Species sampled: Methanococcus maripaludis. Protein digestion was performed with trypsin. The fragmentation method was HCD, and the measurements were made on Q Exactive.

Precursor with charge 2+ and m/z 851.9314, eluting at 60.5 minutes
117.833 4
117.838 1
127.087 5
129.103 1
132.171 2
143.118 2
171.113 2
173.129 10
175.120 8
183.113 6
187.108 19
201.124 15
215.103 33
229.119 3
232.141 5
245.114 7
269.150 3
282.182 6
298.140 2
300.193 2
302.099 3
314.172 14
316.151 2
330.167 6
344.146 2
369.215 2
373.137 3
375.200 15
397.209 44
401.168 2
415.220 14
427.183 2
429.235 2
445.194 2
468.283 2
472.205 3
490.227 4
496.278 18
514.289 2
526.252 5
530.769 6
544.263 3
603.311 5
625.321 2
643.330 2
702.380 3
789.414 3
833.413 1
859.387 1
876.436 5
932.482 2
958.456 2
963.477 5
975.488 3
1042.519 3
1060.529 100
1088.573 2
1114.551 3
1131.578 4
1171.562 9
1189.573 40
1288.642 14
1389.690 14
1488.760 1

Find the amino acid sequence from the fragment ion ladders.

The 2+ precursor ion, m/z 851.9314, has neutral mass 1701.848 Da.

y fragments, read from the C-terminus, starting with one water and one proton (19.018):
y1 175.120: +156.102 = R
y3 375.200: +200.080 = a gap that could be A + E
y4 490.227: +115.027 = D
y5 603.311: +113.084 = L/I
y6 702.380: +99.069 = V
y7 789.414: +87.034 = S
y9 963.477: +174.063 = maybe S + S
y10 1060.529: +97.052 = P
y11 1189.573: +129.044 = E
y12 1288.642: +99.069 = V
y13 1389.690: +101.048 = T
y14 1488.760: +99.070 = V
Last y -> MH+ (whole peptide): 214.10 = a gap that could be D + V

The b ions, taken from the N-terminus, build up from a proton (1.007):
b2 215.103: +214.096 = a gap that could be D + V
b3 314.172: +99.069 = V
b4 415.220: +101.048 = T
b5 514.289: +99.069 = V
b6 643.330: +129.041 = E

From these steps alone: {214.096}VTVEP{174.063}SVLD{200.080}R. L stands for leucine or isoleucine, which have the same mass.

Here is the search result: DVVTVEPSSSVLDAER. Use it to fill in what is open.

DV accounts for the 214.096 gap (calc. 214.095).
SS accounts for the 174.063 gap (calc. 174.064).
AE accounts for the 200.080 gap (calc. 200.080).
Calculated mass 1701.842 Da; observed 1701.848 Da.

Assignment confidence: 0.99
What each peak is: y1 = 175.12 | y3 = 375.20 | y4 = 490.23 | y5 = 603.31 | y6 = 702.38 | y7 = 789.41 | y9 = 963.48 | y10 = 1060.53 | y10^2+ = 530.77 | y11 = 1189.57 | y12 = 1288.64 | y13 = 1389.69 | y14 = 1488.76 | b2 = 215.10 | b3 = 314.17 | b4 = 415.22 | b5 = 514.29 | b6 = 643.33 | y10-H2O = 1042.52 | y11-H2O = 1171.56 | b4-H2O = 397.21 | b5-H2O = 496.28 | b6-H2O = 625.32 | a2 = 187.11 | int. VT-CO = 173.13 | int. VT-H2O = 183.11 | int. VT = 201.12 | int. VE = 229.12 | int. VVT-H2O = 282.18 | int. VVT = 300.19 | int. TVE = 330.17 | int. EPSS = 401.17 | int. VTVE = 429.24